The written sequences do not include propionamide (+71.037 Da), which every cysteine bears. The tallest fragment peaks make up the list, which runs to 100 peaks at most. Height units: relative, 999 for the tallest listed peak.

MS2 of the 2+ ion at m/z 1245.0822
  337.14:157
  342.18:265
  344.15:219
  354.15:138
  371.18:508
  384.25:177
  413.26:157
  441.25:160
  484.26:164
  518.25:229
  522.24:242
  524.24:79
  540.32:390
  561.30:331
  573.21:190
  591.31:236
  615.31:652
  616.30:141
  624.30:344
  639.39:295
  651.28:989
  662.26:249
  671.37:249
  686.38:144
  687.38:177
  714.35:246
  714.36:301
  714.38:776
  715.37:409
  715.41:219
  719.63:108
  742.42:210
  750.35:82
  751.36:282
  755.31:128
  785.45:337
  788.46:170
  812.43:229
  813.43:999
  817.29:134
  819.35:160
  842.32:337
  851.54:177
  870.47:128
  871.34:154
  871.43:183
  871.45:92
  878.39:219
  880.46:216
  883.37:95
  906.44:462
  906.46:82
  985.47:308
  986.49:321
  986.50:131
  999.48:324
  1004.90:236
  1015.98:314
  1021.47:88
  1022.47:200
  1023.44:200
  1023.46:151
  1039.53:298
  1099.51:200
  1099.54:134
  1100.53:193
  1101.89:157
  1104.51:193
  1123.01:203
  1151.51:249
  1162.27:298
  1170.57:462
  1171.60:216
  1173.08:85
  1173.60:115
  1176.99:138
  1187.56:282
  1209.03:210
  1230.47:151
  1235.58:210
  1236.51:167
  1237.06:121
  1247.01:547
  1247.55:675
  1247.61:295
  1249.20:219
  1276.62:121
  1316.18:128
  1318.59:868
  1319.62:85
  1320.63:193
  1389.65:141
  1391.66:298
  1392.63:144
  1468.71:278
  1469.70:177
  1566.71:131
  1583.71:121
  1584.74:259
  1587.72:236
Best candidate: CPVMLVVGDNAPAEDGVVECNSK selected as M+1 (strong)
Modifications: only the fixed ones
Formula: C103H170N28O37S3
Monoisotopic mass: 2487.1444 Da
Explained intensity: 37%
Species: Homo sapiens
Stretches of unproven order: C1-V3, M4-L5, P12-E14, G16-V17, C20-K23
Peak annotations:
| m/z | ion |
|---|---|
| 371.18 | b3 |
| 522.24 | y4 |
| 540.32 | int PVMLV |
| 615.31 | b5 |
| 639.39 | int PVMLVV |
| 651.28 | y5 |
| 686.38 | a6 |
| 687.38 | a6 13C |
| 714.36 | b6 |
| 715.37 | b6 13C |
| 750.35 | y6 |
| 751.36 | y6 13C |
| 785.45 | a7 |
| 813.43 | b7 |
| 870.47 | b8 |
| 906.44 | y8 |
| 985.47 | b9 |
| 1021.47 | y9 |
| 1022.47 | y9 13C |
| 1099.54 | b10 |
| 1100.53 | y21-17^2+ |
| 1170.57 | b11 |
| 1235.58 | p-18^2+ |
| 1318.59 | y12 |
| 1320.63 | b13-18 |
| 1389.65 | y13 |

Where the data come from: The biological source of the sample is Homo sapiens. Experimental condition: material: cerebral cortex; clinical group: Alzheimer disease; extract: sarkosyl-insoluble fraction. For digestion, trypsin was used. Analysis was carried out on timsTOF Pro.